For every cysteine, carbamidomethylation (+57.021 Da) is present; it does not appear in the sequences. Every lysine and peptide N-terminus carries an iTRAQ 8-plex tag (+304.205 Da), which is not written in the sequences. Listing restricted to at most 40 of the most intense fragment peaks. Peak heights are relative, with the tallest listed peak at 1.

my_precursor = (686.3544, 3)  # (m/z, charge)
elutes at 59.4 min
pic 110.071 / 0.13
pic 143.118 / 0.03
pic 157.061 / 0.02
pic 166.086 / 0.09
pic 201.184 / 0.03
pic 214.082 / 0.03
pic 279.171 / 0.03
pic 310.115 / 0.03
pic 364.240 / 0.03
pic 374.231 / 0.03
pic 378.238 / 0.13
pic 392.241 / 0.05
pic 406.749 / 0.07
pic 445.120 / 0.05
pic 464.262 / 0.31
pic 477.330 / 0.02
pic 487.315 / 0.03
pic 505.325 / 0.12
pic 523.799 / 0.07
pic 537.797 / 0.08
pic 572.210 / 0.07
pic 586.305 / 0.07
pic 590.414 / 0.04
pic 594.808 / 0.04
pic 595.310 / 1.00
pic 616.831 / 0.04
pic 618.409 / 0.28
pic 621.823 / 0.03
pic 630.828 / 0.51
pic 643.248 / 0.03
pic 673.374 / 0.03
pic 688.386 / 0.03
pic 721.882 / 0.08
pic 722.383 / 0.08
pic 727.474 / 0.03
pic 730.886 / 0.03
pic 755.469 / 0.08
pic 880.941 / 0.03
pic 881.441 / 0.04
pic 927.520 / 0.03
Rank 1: SLLHGDFDALSSSSGLF
Confidence in the match: very high, 99%
Other candidates: none in contention
Modified residues: only the fixed ones; Theoretical neutral mass: 2056.0420 Da; Mass error: -0.3 ppm; Backbone bonds with an ion: 12 of 16; Source protein: Amino acid transporter heavy chain SLC3A2 (Slc3a2, Q794F9); Protein positions: 429-445; Stretches of unproven order: L10-S11, S12-G15
Fragment assignments: imm(H) = 110.07; y1 = 166.09; y2 = 279.17; internal HGD = 310.12; b4²⁺ = 378.24; b1 = 392.24; b5²⁺ = 406.75; b6²⁺ = 464.26; a2 = 477.33; b2-H2O = 487.32; b2 = 505.33; b7²⁺ = 537.80; b8-H2O²⁺ = 586.31; a3 = 590.41; b8²⁺ = 595.31; b3 = 618.41; b9-H2O²⁺ = 621.82; b9²⁺ = 630.83; b11-H2O²⁺ = 721.88; b11-H2O²⁺ isotope = 722.38; a4 = 727.47; b11²⁺ = 730.89; b4 = 755.47; b15-H2O²⁺ = 880.94; b15-H2O²⁺ isotope = 881.44; b6 = 927.52

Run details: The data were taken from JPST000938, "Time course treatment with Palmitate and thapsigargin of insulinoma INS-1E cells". The sample originates from Rattus rattus. Sample details: material: INS-1E insulinoma cells; strain: INS-1E. Cleavage enzyme: trypsin. Acquisition: HCD on LTQ Orbitrap Velos.